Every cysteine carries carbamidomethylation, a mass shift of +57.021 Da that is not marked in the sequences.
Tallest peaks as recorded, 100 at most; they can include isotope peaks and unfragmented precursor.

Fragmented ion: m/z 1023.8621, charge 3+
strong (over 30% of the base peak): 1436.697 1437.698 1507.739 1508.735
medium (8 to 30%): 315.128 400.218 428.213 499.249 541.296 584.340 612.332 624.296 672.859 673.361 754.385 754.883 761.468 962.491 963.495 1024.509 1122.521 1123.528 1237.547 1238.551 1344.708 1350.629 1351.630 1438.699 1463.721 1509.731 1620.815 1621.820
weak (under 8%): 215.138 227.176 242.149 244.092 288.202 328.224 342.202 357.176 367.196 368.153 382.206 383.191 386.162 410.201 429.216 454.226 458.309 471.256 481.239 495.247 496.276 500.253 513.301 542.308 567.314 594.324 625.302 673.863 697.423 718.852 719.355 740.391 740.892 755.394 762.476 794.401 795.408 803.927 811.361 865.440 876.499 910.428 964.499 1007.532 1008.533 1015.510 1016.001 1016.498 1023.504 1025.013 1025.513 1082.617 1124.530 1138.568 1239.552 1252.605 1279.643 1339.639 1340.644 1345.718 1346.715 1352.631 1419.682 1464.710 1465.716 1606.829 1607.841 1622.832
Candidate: TLIQQLKQEFDYVIIDCPAGIEQGYK (prob. 0.99)
Modified residues: only the fixed ones | Chemical formula: C139H217N33O43S | Matched intensity: 40% | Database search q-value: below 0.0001 | Species: Bacillus atrophaeus | Precursor neutral mass: 3068.564 Da | Residues whose order the peaks leave open: T1-L2, K7-E9, F10-D11, G20-I21, G24-K26
Fragment matches:
215.138 → b2
242.149 → internal-AGI
315.128 → internal-EQG
328.224 → b3
342.202 → internal-IID
367.196 → y3
428.213 → internal-GIEQ
429.216 → internal-GIEQ isotope
495.247 → y4
567.314 → b5-NH3
584.340 → b5
624.296 → y5
625.302 → y5 isotope
672.859 → b11 2+
673.361 → b11 2+ isotope
673.863 → b11 2+ 2nd isotope
697.423 → b6
754.385 → b12 2+
754.883 → b12 2+ isotope
794.401 → y7
795.408 → y7 isotope
803.927 → b13 2+
865.440 → y8
962.491 → y9
963.495 → y9 isotope
964.499 → y9 2nd isotope
1082.617 → b9
1122.521 → y10
1123.528 → y10 isotope
1124.530 → y10 2nd isotope
1138.568 → b19 2+
1237.547 → y11
1238.551 → y11 isotope
1239.552 → y11 2nd isotope
1279.643 → b22-NH3 2+
1344.708 → b11
1345.718 → b11 isotope
1346.715 → b11 2nd isotope
1350.629 → y12
1351.630 → y12 isotope
1352.631 → y12 2nd isotope
1419.682 → y24-NH3 2+
1463.721 → y13
1606.829 → b13
1607.841 → b13 isotope

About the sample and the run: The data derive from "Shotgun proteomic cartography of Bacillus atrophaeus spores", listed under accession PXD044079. The sample analysed here came from Bacillus atrophaeus ATCC 9372. Conditions of this sample: strain: ATCC 9372; material: spores; extract: SDS-PAGE single band, trypsin digest. The digesting enzyme was trypsin. The instrument was Q Exactive HF.